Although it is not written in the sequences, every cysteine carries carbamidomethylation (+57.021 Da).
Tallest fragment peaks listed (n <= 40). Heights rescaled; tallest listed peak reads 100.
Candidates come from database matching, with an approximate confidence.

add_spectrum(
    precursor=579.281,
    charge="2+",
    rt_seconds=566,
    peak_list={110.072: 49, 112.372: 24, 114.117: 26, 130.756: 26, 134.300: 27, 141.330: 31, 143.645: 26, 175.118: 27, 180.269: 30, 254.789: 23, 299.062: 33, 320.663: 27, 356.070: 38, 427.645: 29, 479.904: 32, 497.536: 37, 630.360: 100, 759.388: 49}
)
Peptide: SSSHEPVASTR (confidence 80%)
Annotation: immonium H 110.072 | y1 175.118 | y6 630.360 | y7 759.388

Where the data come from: In terms of species, the sample is from Oryza sativa. Digestion of the proteins employed trypsin. Data were collected on Q Exactive.